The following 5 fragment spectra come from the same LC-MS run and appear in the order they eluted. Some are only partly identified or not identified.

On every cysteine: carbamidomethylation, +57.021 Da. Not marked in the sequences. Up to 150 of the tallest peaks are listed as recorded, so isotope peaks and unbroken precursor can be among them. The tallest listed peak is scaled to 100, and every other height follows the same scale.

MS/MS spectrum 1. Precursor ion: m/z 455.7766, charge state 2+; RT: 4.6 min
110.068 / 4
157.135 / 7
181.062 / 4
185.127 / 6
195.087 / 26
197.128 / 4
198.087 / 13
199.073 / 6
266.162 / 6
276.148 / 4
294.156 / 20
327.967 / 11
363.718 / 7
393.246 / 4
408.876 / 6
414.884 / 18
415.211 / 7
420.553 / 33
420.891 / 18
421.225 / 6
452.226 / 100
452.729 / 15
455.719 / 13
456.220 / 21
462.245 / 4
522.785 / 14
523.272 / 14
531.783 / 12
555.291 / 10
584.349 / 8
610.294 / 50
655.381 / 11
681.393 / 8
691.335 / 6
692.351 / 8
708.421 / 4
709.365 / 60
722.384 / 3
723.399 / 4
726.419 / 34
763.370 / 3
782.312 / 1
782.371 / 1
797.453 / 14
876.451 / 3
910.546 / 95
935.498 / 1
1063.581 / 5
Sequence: LAAASRPPK
Probability correct: 0.70
What each peak is: [(584.349, "y5"), (655.381, "y6 +A"), (726.419, "y7 +A"), (363.718, "y7 2+"), (797.453, "y8 +A"), (185.127, "b2 +LA"), (157.135, "a2")]

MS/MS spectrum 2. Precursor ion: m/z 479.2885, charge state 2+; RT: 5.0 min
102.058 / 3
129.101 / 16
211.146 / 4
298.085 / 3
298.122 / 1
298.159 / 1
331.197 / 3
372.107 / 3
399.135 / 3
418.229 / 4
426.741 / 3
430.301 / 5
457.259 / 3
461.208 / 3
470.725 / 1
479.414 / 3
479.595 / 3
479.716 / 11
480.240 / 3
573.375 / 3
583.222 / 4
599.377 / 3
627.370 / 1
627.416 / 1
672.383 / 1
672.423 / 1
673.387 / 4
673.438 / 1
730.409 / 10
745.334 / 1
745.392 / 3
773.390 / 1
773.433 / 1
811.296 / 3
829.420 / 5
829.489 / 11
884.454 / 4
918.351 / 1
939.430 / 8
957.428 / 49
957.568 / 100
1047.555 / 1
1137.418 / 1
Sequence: KVVNVSPSK
Probability correct: 0.75
What each peak is: [(331.197, "y3 +PSK"), (418.229, "y4 +S"), (730.409, "y7 +VNV"), (829.489, "y8 +V"), (129.101, "y1-H2O"), (211.146, "b2-NH3"), (957.568, "prec")]

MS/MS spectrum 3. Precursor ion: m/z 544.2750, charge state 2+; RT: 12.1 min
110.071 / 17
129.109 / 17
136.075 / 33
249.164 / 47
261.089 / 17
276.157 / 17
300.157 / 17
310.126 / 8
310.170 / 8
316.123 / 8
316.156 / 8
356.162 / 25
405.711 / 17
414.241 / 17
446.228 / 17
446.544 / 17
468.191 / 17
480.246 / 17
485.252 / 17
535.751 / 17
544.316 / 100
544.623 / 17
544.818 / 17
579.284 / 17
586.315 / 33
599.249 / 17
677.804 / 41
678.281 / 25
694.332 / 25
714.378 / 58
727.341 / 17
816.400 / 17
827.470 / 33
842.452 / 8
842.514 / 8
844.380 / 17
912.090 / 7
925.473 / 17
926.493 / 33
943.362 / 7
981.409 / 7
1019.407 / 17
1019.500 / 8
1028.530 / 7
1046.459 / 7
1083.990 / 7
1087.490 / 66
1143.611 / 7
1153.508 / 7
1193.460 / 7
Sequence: EMIQDQVPK
Probability correct: 0.50
What each peak is: [(586.315, "y5"), (714.378, "y6 +Q"), (827.470, "y7 +I"), (414.241, "y7 2+"), (261.089, "b2 +EM"), (844.380, "b7"), (356.162, "b3-H2O"), (599.249, "b5-H2O"), (535.751, "prec-NH3 2+")]

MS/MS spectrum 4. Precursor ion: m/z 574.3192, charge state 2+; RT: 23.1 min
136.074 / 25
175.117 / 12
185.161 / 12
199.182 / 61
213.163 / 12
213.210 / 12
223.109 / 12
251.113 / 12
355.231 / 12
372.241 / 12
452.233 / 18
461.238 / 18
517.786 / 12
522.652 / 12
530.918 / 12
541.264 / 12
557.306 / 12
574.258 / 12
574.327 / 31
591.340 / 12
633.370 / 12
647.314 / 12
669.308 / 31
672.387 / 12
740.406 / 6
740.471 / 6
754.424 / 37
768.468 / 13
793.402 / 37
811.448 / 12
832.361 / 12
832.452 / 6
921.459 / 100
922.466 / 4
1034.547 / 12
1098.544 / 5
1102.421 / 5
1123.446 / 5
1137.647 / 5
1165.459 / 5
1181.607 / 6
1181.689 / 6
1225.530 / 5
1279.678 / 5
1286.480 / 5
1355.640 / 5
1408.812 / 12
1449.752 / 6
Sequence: IIQCLTMLR
Probability correct: 0.85
PTMs: only the fixed ones
Error: -1.3 ppm
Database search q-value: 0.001
What each peak is: [(175.117, "y1 +R"), (633.370, "y5"), (793.402, "y6 +C"), (921.459, "y7 +Q"), (461.238, "y7 2+"), (1034.547, "y8 +I"), (517.786, "y8 2+"), (355.231, "b3 +IIQ"), (452.233, "y7-H2O 2+"), (199.182, "a2"), (922.466, "y7 13C")]

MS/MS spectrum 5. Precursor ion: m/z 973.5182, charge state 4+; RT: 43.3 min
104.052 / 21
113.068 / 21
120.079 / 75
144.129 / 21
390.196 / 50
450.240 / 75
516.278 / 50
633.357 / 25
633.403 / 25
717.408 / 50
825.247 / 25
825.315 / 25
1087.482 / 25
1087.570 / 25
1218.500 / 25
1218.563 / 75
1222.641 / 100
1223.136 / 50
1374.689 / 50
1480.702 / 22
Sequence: LHQAPIGLNSIFGVPGDFNLTLLDKIDEVDGLQWR
Probability correct: 0.60
What each peak is: [(1222.641, "y21 2+"), (450.240, "b4"), (717.408, "b7 +PIG"), (516.278, "b10 2+ +LNS"), (1087.570, "b21-H2O 2+"), (120.079, "imm(F)"), (1223.136, "y21 2+ 13C")]

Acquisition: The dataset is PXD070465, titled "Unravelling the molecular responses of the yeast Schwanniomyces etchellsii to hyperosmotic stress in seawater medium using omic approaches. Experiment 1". Protease: trypsin. Instrument: TripleTOF 6600+.